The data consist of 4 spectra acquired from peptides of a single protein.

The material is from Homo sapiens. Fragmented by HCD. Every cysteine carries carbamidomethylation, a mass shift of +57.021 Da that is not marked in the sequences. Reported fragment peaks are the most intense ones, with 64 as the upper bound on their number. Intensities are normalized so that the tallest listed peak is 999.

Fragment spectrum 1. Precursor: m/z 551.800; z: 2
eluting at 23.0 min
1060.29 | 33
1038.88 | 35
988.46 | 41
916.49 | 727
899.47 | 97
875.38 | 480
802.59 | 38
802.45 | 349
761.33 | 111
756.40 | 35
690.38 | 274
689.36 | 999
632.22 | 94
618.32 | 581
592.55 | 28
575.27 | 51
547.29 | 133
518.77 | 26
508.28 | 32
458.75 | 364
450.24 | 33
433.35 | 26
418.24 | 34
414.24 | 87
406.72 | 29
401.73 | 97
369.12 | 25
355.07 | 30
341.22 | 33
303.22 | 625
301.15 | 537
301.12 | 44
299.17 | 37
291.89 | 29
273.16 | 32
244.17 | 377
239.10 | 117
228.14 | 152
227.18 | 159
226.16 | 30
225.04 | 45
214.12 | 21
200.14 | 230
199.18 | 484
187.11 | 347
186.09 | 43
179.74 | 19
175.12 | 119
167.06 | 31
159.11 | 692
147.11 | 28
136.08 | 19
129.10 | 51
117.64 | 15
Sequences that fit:
#1 SVNLAAEDKR | firm
Explained peaks: 159.11 [a2] | 175.12 [y1] | 187.11 [b2] | 200.14 [internal NL-CO] | 214.12 [internal VN] | 228.14 [internal NL] | 273.16 [a3] | 299.17 [internal NLA] | 301.15 [b3] | 303.22 [y2] | 401.73 [y7++] | 414.24 [b4] | 418.24 [y3] | 450.24 [y8-NH3++] | 458.75 [y8++] | 508.28 [y9++] | 547.29 [y4] | 618.32 [y5] | 689.36 [y6] | 802.45 [y7] | 899.47 [y8-NH3] | 916.49 [y8]

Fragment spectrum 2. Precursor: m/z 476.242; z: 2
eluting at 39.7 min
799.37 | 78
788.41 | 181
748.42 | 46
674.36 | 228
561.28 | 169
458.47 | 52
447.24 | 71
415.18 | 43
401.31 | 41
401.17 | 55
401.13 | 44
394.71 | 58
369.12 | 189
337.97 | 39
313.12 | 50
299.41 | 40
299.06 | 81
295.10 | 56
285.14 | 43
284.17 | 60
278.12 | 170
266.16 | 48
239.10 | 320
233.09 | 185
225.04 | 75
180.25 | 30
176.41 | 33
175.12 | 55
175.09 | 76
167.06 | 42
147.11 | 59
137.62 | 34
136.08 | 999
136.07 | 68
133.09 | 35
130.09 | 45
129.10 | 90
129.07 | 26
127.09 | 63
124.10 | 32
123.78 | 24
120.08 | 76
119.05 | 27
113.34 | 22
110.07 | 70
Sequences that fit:
#1 YNLNYHK | firm
Explained peaks: 110.07 [imm(H)] | 129.10 [y1-H2O] | 130.09 [y1-NH3] | 136.08 [imm(Y)] | 147.11 [y1] | 266.16 [y2-H2O] | 278.12 [b2] | 284.17 [y2] | 394.71 [y6++] | 447.24 [y3] | 561.28 [y4] | 674.36 [y5] | 788.41 [y6]

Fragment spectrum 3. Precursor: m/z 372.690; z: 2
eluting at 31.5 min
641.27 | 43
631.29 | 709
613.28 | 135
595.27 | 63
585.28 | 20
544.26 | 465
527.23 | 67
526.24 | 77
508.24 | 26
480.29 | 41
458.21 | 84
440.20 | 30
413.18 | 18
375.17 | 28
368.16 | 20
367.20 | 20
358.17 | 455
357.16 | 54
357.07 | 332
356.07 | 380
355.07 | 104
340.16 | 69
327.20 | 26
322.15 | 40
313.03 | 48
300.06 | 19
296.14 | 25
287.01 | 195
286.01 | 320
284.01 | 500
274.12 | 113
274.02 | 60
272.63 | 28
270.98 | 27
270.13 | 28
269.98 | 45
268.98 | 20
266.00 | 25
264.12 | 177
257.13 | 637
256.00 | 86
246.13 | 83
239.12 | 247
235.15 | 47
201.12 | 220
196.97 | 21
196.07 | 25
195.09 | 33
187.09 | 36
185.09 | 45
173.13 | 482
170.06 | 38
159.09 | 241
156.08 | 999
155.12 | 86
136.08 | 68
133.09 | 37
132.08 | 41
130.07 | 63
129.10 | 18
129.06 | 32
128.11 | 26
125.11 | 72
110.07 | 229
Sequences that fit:
#1 LSWTTH | firm
Explained peaks: 110.07 [imm(H)] | 156.08 [y1] | 159.09 [imm(W)] | 173.13 [a2] | 201.12 [b2] | 239.12 [y2-H2O] | 246.13 [internal SW-CO] | 257.13 [y2] | 272.63 [y4++] | 274.12 [internal SW] | 340.16 [y3-H2O] | 357.16 [internal SWT-H2O] | 358.17 [y3] | 375.17 [internal SWT] | 526.24 [y4-H2O] | 544.26 [y4] | 613.28 [y5-H2O] | 631.29 [y5]

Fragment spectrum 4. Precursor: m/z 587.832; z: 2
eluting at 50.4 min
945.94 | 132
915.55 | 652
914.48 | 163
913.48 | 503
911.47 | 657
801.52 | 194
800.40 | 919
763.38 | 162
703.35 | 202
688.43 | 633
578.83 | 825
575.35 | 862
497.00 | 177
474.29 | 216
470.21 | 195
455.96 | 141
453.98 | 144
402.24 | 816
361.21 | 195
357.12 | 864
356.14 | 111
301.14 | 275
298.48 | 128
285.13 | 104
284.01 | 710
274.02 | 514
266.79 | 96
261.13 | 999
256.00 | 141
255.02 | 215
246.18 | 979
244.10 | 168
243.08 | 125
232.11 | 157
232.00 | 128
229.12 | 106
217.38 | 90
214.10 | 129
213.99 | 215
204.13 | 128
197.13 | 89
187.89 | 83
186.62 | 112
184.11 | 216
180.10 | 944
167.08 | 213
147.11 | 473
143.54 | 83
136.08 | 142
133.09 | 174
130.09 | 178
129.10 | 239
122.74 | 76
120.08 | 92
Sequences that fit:
#1 QMNLLTLDVK | firm
Explained peaks: 129.10 [y1-H2O] | 130.09 [y1-NH3] | 147.11 [y1] | 232.11 [a2] | 243.08 [b2-NH3] | 246.18 [y2] | 356.14 [b3-H2O] | 357.12 [b3-NH3] | 361.21 [y3] | 470.21 [b4-NH3] | 474.29 [y4] | 575.35 [y5] | 578.83 [p-H2O++] | 688.43 [y6] | 801.52 [y7] | 911.47 [b8-H2O] | 915.55 [y8]

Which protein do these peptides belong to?
Mitofusin-1 (MFN1, Q8IWA4).

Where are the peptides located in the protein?
SVNLAAEDKR (357-366), QMNLLTLDVK (386-395), YNLNYHK (505-511), LSWTTH (631-636).

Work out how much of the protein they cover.
The covered part amounts to 33 of 741 residues (4%).